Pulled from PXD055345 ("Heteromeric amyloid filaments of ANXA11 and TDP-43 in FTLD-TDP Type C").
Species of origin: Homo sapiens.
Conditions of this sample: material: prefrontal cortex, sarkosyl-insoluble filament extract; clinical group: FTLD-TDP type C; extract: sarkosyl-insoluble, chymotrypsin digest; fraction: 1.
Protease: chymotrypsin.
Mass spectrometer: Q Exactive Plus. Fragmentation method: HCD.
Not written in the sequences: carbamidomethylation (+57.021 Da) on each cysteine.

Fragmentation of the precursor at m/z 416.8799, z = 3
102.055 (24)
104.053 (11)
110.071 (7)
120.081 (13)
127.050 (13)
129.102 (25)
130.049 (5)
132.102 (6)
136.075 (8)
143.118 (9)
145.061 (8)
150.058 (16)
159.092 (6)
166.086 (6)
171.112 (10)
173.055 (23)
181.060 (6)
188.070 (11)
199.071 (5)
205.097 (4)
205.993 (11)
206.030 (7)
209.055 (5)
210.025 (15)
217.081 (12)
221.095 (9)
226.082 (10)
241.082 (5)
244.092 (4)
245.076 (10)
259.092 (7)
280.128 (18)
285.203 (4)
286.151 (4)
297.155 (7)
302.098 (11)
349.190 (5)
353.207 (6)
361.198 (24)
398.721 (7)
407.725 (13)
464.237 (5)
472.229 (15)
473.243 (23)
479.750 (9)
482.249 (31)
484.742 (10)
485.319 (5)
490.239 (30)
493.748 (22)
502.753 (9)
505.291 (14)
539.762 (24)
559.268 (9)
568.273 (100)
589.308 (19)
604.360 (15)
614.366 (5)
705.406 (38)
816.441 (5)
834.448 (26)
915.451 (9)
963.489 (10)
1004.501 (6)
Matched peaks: 568.27: y10^2, 705.41: y6, 482.25: y8^2, 834.45: y7, 539.76: y9^2, 102.06: immonium E, 473.24: y8-H2O^2, 173.06: int(GD), 150.06: y1, 604.36: y5, 505.29: y4, 217.08: int(DE-CO), 302.10: int(GDE), 104.05: immonium M, 171.11: b2, 245.08: int(DE), 963.49: y8, 221.10: y2, 143.12: a2, 559.27: y10-H2O^2, 145.06: int(GD-CO), 259.09: int(EE), 353.21: y6^2, 485.32: int(TVRK), 349.19: y3, 816.44: y7-H2O, 241.08: int(EE-H2O), 285.20: int(RK)
Call: LGDEETVRKAM
How sure: confident, 99%
Other contenders: -
Modifications: none
Chemical formula: C51H89N15O19S
Mass error: -0.1 ppm
Matched intensity: 55%
Backbone bonds with an ion: 10 of 10
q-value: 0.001
Observed mass: 1247.618 Da